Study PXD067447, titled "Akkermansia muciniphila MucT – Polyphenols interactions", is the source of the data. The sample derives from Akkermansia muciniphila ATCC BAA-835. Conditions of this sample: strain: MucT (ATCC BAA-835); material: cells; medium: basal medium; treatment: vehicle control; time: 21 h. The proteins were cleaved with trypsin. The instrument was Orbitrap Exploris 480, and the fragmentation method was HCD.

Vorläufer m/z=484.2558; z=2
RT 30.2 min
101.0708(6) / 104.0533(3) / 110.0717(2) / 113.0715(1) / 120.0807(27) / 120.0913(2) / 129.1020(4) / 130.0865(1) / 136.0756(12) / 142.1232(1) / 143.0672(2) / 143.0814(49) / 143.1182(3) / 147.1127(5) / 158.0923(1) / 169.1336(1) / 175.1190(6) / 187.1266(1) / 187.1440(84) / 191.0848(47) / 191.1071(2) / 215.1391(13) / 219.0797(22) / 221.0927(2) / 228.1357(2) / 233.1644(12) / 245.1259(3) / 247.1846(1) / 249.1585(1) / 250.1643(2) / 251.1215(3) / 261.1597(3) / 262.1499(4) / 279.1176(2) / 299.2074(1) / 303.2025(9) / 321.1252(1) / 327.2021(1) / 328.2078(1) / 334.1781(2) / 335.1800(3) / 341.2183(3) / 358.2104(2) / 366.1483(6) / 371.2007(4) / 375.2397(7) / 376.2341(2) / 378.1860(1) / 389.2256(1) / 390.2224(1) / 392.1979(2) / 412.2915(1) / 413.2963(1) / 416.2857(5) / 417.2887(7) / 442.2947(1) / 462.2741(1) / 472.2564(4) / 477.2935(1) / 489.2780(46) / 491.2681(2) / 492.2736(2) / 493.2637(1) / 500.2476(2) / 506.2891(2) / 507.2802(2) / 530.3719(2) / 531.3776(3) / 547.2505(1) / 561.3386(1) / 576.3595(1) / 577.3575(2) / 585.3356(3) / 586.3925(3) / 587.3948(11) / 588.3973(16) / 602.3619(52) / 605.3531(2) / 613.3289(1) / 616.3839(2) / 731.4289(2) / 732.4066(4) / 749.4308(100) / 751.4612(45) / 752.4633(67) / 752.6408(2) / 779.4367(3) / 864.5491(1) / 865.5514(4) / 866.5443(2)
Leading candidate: SMFLNLSR (very high, 99%)
Modified residues: none; Elemental formula: C42H70N12O12S; Calculated monoisotopic mass: 966.4957 Da; Explained intensity: 45%; Cleavages seen: 5 of 7; Protein's organism: Akkermansia muciniphila; Neutral mass: 966.497 Da
Peaks accounted for: imm(M) at 104.0533 | imm(F) at 120.0807 | y1-NH3 at 158.0923 | y1 at 175.1190 | a2 at 191.0848 | b2 at 219.0797 | internal-LN at 228.1357 | internal-FL-CO at 233.1644 | y2-NH3 at 245.1259 | internal-MF-CO at 251.1215 | internal-FL at 261.1597 | y2 at 262.1499 | internal-MF at 279.1176 | internal-LNL at 341.2183 | y3-NH3 at 358.2104 | b3 at 366.1483 | internal-MFL at 392.1979 | y4-NH3 at 472.2564 | y4 at 489.2780 | y5-NH3 at 585.3356 | y5 at 602.3619 | y6-NH3 at 732.4066 | y6 at 749.4308